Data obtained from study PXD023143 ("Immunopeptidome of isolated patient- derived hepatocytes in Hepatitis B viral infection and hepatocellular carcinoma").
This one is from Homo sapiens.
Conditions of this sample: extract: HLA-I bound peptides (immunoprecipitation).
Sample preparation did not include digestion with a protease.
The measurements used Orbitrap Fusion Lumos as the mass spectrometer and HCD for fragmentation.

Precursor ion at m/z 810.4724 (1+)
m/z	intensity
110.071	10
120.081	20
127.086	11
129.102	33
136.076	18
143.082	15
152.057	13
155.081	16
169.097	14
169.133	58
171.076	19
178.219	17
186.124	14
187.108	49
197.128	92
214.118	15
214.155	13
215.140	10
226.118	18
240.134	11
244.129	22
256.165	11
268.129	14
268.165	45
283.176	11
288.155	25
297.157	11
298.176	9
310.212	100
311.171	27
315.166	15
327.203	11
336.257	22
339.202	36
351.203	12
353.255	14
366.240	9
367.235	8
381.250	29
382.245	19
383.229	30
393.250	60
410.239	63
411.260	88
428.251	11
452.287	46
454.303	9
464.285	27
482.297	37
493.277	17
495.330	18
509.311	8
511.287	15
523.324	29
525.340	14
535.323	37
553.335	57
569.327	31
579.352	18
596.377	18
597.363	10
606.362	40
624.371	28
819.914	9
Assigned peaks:
m/z 310.212: int(PVL)
m/z 411.260: int(PVLT)
m/z 410.239: b5
m/z 187.108: y2
m/z 268.165: int(APV)
m/z 606.362: b7-H2O
m/z 482.297: y5-H2O
m/z 339.202: int(AAPV)
m/z 383.229: y4-H2O
m/z 523.324: b6
m/z 381.250: int(APVL)
m/z 624.371: b7
m/z 311.171: b4
m/z 288.155: y3
m/z 382.245: a5
m/z 579.352: y6-H2O
m/z 495.330: a6
m/z 596.377: a7
m/z 143.082: b2
m/z 214.118: b3
m/z 186.124: a3
m/z 169.097: y2-H2O
m/z 240.134: int(AAP)
m/z 283.176: a4
m/z 597.363: y6
Match: AAAPVLTPA (95%)
Elemental formula: C37H63N9O11
Calculated monoisotopic mass: 809.4647 Da
Error: +0.5 ppm
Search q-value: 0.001
From protein: Dolichyl-diphosphooligosaccharide--protein glycosyltransferase subunit KCP2 (KRTCAP2, Q8N6L1)
Protein's organism: Homo sapiens
Observed mass: 809.465 Da